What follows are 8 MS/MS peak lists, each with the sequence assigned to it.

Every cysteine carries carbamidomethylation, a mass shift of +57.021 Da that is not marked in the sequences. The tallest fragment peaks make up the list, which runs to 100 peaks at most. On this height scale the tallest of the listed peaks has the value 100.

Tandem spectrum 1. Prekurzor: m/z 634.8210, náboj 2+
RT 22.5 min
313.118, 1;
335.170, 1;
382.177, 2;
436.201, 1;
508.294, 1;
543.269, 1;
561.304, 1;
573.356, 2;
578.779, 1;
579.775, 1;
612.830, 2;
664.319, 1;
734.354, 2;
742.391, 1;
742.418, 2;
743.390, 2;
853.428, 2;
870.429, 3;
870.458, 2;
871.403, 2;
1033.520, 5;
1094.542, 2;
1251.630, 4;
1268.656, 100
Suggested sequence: FAYQADRIER
Reliability: 0.90
Error: -2.7 ppm
Matched intensity: 10%
Precursor neutral mass: 1267.627 Da
Peaks accounted for:
382.177,b3
573.356,y4
742.391,y6-NH3
870.429,y7-NH3
1033.520,y8-NH3
1094.542,b9

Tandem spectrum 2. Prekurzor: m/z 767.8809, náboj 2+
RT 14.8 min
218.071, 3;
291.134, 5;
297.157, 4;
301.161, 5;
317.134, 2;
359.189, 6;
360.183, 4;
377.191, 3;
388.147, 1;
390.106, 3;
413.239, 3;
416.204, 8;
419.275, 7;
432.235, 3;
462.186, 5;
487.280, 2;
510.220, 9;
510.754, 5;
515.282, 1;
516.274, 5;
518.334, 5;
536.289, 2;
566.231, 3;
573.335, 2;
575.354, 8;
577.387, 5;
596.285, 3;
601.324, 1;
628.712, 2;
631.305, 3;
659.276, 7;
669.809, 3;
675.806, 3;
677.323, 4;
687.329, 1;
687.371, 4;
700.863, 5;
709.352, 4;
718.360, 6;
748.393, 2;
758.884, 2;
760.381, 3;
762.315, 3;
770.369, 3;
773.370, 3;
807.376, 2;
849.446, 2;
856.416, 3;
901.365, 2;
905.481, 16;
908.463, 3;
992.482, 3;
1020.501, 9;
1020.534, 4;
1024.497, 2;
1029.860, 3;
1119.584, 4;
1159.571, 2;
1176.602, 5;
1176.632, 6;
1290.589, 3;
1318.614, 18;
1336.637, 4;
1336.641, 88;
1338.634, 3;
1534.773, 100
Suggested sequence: VVCGVDGTGDGVGSKK
Reliability: 0.99
Error: +1.0 ppm
Matched intensity: 47%
Precursor neutral mass: 1533.747 Da
Peaks accounted for:
317.134,int(VCG)
416.204,b4
419.275,y4
487.280,a5
510.754,y11^2
515.282,b5
518.334,y5
575.354,y6
687.329,b7
709.352,y15-H2O^2
718.360,y15^2
758.884,prec-H2O^2
770.369,b8-H2O
905.481,y10
1020.501,y11
1119.584,y12
1159.571,y13-NH3
1176.602,y13
1318.614,y14-H2O
1336.637,y14
1534.773,prec

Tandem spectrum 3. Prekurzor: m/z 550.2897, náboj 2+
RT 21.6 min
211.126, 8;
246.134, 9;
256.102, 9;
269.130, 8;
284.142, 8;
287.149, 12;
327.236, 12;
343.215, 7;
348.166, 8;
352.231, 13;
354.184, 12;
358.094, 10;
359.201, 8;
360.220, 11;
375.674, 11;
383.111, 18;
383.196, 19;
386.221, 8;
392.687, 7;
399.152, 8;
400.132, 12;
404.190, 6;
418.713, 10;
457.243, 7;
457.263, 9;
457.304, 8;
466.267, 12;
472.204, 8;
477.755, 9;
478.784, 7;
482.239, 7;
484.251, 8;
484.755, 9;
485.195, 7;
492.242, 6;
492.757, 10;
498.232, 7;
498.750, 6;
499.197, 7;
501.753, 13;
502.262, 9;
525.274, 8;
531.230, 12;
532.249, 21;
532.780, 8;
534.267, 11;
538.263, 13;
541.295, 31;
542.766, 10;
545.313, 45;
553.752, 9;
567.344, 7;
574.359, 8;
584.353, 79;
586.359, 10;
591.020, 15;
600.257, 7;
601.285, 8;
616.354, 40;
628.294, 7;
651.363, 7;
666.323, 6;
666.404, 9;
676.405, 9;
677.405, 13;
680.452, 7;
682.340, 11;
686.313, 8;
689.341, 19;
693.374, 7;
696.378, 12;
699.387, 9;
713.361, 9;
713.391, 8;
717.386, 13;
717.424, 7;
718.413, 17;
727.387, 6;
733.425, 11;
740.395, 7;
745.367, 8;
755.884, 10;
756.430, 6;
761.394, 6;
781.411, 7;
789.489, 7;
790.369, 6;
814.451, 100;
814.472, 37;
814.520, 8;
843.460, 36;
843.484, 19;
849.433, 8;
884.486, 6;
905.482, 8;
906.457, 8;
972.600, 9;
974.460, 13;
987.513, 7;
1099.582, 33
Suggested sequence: LGDPTASVPSR
Reliability: 0.99
Error: -1.9 ppm
Matched intensity: 25%
Precursor neutral mass: 1098.565 Da
Peaks accounted for:
359.201,y3
383.196,b4
484.251,b5
484.755,y10-H2O^2
541.295,prec-H2O^2
545.313,y5
616.354,y6
699.387,y7-H2O
717.386,y7
814.451,y8
1099.582,prec

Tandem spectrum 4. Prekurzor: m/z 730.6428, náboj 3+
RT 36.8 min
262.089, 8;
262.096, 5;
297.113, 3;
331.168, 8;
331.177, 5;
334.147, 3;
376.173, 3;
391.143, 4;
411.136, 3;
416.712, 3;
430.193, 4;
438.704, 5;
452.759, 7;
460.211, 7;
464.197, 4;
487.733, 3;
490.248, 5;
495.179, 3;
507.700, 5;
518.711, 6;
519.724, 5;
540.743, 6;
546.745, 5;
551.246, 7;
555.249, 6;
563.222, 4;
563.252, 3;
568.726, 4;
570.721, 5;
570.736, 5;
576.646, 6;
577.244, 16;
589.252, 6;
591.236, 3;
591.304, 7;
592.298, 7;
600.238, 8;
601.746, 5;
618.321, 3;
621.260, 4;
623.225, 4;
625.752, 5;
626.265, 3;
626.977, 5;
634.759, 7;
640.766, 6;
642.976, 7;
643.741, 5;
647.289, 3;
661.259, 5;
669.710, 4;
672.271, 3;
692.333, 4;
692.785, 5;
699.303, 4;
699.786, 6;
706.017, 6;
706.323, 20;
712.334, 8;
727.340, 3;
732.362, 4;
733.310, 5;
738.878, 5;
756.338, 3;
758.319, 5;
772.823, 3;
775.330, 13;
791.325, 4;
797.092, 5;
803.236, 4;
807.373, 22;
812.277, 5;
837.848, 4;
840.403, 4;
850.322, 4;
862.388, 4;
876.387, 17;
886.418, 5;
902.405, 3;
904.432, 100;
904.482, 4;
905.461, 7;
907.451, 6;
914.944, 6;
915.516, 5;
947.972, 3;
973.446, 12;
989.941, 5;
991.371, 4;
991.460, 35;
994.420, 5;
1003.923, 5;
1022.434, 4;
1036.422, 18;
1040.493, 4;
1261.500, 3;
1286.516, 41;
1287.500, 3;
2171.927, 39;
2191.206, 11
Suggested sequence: SKDEWETCYSPTDTEWR
Reliability: 0.99
Error: +2.6 ppm
Matched intensity: 49%
Precursor neutral mass: 2188.907 Da
Peaks accounted for:
262.089,int(TC)
331.168,b3
411.136,int(CYS)
438.704,b7^2
460.211,b4
490.248,y3
518.711,b8^2
591.236,b9-H2O^2
591.304,y4
600.238,b9^2
634.759,b10-H2O^2
699.303,y11-H2O^2
699.786,y11-NH3^2
706.323,y5
758.319,b6-NH3
772.823,y12^2
775.330,b6
791.325,b13-H2O^2
807.373,y6
876.387,b7
886.418,y7-H2O
904.432,y7
973.446,y8-H2O
991.460,y8
1036.422,b8
1286.516,b10

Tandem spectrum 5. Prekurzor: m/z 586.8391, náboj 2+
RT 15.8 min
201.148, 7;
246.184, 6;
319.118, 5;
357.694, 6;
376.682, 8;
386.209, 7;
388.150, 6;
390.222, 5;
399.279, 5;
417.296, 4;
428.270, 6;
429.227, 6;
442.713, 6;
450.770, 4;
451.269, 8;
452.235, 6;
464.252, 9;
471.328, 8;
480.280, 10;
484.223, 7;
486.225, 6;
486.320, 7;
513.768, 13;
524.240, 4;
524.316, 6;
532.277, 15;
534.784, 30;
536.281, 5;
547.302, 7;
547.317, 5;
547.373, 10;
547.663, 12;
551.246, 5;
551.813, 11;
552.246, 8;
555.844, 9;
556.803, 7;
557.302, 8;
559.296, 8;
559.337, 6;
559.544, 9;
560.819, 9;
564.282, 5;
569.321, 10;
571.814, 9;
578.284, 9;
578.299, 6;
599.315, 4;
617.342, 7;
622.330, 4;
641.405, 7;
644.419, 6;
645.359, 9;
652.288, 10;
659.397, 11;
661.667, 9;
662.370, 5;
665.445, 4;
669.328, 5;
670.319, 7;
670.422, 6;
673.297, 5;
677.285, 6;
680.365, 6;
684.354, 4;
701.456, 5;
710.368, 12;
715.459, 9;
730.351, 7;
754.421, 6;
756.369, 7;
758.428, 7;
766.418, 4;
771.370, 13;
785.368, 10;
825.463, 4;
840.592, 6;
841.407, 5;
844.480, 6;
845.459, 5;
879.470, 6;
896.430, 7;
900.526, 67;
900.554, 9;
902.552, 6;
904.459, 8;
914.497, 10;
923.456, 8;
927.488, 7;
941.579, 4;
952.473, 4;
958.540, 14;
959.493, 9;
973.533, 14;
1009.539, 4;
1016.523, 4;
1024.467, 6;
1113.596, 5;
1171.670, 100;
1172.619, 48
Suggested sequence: TIGKQLDGNVK
Reliability: 0.90
Error: +6.4 ppm
Matched intensity: 7%
Precursor neutral mass: 1171.664 Da
Peaks accounted for:
246.184,y2
464.252,b9^2
532.277,y5
641.405,b6
645.359,y6
958.540,y9
1009.539,b10-NH3

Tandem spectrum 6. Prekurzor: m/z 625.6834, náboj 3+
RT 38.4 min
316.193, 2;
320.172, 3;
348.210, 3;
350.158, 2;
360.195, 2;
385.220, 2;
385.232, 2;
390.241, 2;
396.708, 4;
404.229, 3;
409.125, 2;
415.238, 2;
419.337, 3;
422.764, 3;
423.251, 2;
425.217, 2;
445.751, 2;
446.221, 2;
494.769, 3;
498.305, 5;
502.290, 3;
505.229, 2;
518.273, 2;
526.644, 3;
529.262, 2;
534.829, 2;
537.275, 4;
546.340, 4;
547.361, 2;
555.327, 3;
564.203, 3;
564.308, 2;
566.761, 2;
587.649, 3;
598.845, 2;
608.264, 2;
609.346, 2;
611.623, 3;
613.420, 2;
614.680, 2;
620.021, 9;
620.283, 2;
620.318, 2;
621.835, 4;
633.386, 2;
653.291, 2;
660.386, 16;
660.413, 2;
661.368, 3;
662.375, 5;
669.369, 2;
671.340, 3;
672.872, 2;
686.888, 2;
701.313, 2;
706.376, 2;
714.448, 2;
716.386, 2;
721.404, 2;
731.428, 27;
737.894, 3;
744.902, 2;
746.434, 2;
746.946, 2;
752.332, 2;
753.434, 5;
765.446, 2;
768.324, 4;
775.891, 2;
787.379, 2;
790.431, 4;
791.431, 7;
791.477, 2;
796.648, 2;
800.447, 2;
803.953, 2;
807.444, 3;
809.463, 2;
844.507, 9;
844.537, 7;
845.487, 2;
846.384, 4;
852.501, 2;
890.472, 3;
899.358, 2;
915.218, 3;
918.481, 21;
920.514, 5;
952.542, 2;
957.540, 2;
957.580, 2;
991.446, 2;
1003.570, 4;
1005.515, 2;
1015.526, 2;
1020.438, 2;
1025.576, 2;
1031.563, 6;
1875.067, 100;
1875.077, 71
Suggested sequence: IRDLYEQLIANKATAR
Reliability: 0.99
Error: -4.8 ppm
Matched intensity: 45%
Precursor neutral mass: 1874.028 Da
Peaks accounted for:
385.220,b3
422.764,y8^2
498.305,b4
546.340,y5
564.308,b9-NH3^2
598.845,y11-H2O^2
620.021,prec-NH3^3
660.386,y6
661.368,b5
731.428,y7
790.431,b6
844.507,y8
918.481,b7
957.580,y9
1003.570,a8
1031.563,b8
1875.067,prec

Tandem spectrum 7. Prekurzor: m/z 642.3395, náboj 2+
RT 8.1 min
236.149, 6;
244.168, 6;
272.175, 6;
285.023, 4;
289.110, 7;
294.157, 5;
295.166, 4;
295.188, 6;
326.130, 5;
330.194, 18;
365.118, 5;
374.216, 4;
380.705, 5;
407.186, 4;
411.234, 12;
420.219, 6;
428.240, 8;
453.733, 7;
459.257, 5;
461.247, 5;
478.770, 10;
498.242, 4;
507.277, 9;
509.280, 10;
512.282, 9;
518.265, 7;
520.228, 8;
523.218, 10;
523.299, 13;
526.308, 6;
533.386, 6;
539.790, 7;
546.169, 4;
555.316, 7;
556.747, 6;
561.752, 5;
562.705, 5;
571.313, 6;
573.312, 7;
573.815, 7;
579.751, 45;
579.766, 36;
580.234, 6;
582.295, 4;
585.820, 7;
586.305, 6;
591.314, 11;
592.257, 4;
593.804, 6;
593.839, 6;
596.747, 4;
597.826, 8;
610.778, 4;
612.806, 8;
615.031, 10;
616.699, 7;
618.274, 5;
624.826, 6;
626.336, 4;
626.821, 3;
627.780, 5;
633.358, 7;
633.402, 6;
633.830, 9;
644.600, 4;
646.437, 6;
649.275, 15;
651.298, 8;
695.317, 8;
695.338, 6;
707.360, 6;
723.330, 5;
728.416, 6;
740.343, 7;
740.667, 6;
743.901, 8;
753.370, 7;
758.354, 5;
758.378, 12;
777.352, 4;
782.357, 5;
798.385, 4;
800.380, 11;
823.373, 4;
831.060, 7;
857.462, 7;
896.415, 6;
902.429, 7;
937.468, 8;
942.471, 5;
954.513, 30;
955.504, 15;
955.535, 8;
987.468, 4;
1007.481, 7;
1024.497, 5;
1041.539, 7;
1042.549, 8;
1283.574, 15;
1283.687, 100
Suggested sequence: GGKSPVNANQSPK
Reliability: 0.90
Error: +1.2 ppm
Matched intensity: 27%
Precursor neutral mass: 1282.664 Da
Peaks accounted for:
244.168,y2
420.219,y8-H2O^2
459.257,y4
509.280,b6-NH3
526.308,b6
573.312,y5
626.336,y6-H2O
633.830,prec-NH3^2
758.378,y7
857.462,y8
937.468,y9-NH3
954.513,y9
1024.497,y10-NH3
1041.539,y10
1042.549,y10 13C
1283.687,prec

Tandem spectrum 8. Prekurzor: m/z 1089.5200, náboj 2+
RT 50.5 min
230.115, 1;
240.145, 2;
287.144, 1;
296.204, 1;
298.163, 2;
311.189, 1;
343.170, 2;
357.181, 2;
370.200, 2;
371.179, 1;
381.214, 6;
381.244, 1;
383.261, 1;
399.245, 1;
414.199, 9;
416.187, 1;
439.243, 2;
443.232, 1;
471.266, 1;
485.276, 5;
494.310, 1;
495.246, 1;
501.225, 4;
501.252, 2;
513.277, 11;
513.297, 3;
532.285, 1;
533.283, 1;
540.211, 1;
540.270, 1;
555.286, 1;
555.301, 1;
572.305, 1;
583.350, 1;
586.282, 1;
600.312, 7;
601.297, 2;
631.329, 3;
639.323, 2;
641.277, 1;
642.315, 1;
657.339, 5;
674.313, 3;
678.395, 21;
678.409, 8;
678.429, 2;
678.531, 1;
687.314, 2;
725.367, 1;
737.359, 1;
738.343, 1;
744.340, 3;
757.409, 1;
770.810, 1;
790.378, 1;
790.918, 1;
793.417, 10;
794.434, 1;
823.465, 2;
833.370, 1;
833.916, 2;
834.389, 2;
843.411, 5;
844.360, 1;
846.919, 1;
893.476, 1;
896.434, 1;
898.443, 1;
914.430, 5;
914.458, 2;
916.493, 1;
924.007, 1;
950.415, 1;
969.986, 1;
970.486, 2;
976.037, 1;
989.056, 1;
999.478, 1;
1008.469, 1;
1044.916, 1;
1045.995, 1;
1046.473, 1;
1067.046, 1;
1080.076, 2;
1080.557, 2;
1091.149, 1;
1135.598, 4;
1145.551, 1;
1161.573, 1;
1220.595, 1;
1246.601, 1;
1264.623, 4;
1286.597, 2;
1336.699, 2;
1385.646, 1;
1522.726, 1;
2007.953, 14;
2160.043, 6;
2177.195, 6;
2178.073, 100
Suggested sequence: AVADGVSGWAEQDVDPSLFSK
Reliability: 0.90
Error: -1.0 ppm
Matched intensity: 60%
Precursor neutral mass: 2177.025 Da
Peaks accounted for:
357.181,b4
381.214,y3
414.199,b5
485.276,a6
494.310,y4
513.277,b6
532.285,int(PSLFS)
600.312,b7
639.323,b8-H2O
657.339,b8
678.395,y6
793.417,y7
843.411,b9
896.434,b10-H2O
914.458,b10
1246.601,y11-H2O
1264.623,y11
1286.597,b13
1385.646,b14
2007.953,y19
2178.073,prec

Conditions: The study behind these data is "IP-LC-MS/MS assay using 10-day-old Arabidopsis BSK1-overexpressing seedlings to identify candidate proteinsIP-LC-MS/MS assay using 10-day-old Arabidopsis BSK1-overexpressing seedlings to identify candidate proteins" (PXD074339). The biological material was derived from Arabidopsis thaliana. Sample details: material: seedlings; time: 10 days; extract: anti-GFP immunoprecipitation. Digestion protease: trypsin. The peptide ions were fragmented by CID; the mass spectrometer was timsTOF Pro.